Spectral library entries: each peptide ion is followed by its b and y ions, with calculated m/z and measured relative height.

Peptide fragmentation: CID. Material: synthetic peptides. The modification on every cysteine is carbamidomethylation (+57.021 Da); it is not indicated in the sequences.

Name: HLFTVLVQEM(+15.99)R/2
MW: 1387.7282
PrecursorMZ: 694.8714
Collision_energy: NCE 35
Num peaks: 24
251.150 34 b2
299.671 1 b5++
322.154 5 y2
356.213 1 b6++
396.208 1 y6++
398.219 8 b3
451.197 6 y3
496.266 1 y8++
499.266 4 b4
534.298 1 b9++
579.255 18 y4
598.335 16 b5
626.342 1 y10++
678.324 23 y5
711.419 12 b6
791.408 36 y6
810.487 14 b7
890.476 15 y7
938.546 6 b8
991.524 35 y8
1067.588 7 b9
1138.593 100 y9
1214.624 2 b10
1251.677 10 y10

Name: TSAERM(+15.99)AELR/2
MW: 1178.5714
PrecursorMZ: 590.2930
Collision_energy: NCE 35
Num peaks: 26
175.119 5 y1
189.087 1 b2
260.124 1 b3
273.138 1 b5++
288.203 100 y2
318.163 1 y5++
382.174 1 b7++
389.167 1 b4
396.213 17 y6++
417.246 2 y3
446.695 1 b8++
460.735 1 y7++
488.283 5 y4
496.253 1 y8++
503.237 1 b9++
539.769 2 y9++
545.268 8 b5
635.318 3 y5
692.303 1 b6
763.340 2 b7
791.419 1 y6
892.383 84 b8
920.462 1 y7
991.499 1 y8
1005.467 9 b9
1078.531 1 y9

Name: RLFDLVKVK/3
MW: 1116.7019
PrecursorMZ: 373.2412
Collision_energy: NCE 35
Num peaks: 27
135.600 1 b2++
147.113 12 y1
187.642 1 y3++
209.134 1 b3++
237.176 9 y4++
246.181 17 y2
266.648 2 b4++
270.192 13 b2
293.718 56 y5++
323.190 1 b5++
351.231 6 y6++
372.724 1 b6++
374.276 2 y3
417.261 13 b3
424.766 1 y7++
436.771 1 b7++
473.345 58 y4
481.308 1 y8++
486.305 12 b8++
532.288 100 b4
586.429 8 y5
645.372 31 b5
701.456 3 y6
744.440 8 b6
848.524 1 y7
872.535 1 b7
961.608 1 y8

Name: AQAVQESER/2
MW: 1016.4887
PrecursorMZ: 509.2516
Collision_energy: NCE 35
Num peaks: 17
175.119 12 y1
200.103 37 b2
271.140 30 b3
304.162 5 y2
370.208 31 b4
374.185 4 y6++
391.194 13 y3
409.704 19 y7++
473.733 13 y8++
498.267 11 b5
520.236 17 y4
627.310 11 b6
648.295 51 y5
714.342 4 b7
747.363 41 y6
818.400 100 y7
843.384 11 b8

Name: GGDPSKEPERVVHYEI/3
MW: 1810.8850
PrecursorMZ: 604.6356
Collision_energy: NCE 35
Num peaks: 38
230.077 1 b3
261.145 1 y2
281.137 1 y4++
327.130 1 b4
336.153 1 b7++
380.205 1 y6++
384.680 1 b8++
414.162 1 b5
424.208 2 y3
449.201 1 b9++
458.256 1 y7++
522.777 3 y8++
527.252 1 b10++
542.257 1 b6
561.267 100 y4
571.304 8 y9++
576.786 2 b11++
626.320 5 b12++
635.825 1 y10++
660.335 1 y5
671.299 4 b7
694.849 50 b13++
699.872 1 y11++
743.388 2 y12++
759.404 1 y6
768.352 1 b8
776.381 22 b14++
791.915 12 y13++
840.902 10 b15++
849.428 6 y14++
897.395 1 b9
915.505 1 y7
1044.547 1 y8
1053.496 1 b10
1141.600 1 y9
1152.564 1 b11
1251.633 1 b12
1270.643 1 y10

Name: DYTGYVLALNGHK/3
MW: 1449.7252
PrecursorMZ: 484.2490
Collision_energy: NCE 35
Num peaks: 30
142.589 1 y2++
147.113 1 y1
171.100 1 y3++
228.122 1 y4++
279.098 10 b2
284.172 1 y2
284.664 1 y5++
320.182 1 y6++
341.193 1 y3
376.724 1 y7++
380.145 2 b3
426.259 2 y8++
437.167 1 b4
455.236 3 y4
507.790 1 y9++
536.301 22 y10++
568.320 2 y5
586.825 100 y11++
600.230 1 b5
639.357 3 y6
652.817 1 b12++
668.356 1 y12++
699.298 1 b6
752.441 1 y7
812.383 1 b7
851.510 1 y8
883.420 1 b8
996.504 1 b9
1014.573 1 y9
1071.595 1 y10

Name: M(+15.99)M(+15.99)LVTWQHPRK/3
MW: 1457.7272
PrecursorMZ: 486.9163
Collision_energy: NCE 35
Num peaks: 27
147.113 1 y1
152.111 1 y2++
200.637 1 y3++
269.166 6 y4++
295.078 23 b2
303.214 1 y2
333.196 3 y5++
400.267 29 y3
408.162 11 b3
426.235 13 y6++
476.759 58 y7++
507.231 6 b4
526.293 100 y8++
530.241 10 b8++
537.326 18 y4
578.768 1 b9++
582.835 99 y9++
608.278 6 b5
656.353 28 y10++
656.818 28 b10++
665.384 21 y5
794.358 1 b6
851.464 1 y6
922.416 3 b7
952.511 1 y7
1059.475 1 b8
1156.528 1 b9

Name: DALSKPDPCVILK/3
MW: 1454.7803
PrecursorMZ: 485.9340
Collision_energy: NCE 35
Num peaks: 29
147.113 1 y1
187.071 12 b2
187.144 12 y3++
236.678 1 y4++
258.145 1 b5++
260.197 6 y2
300.155 5 b3
316.694 1 y5++
364.185 1 b7++
365.220 4 y6++
373.281 3 y3
387.187 1 b4
471.260 3 y8++
472.349 3 y4
515.282 1 b5
535.307 2 y9++
542.261 2 b10++
578.823 62 y10++
612.335 1 b6
632.380 1 y5
635.365 100 y11++
655.345 1 b12++
670.884 8 y12++
727.362 2 b7
729.433 6 y6
824.415 2 b8
844.460 1 y7
941.512 1 y8
984.445 1 b9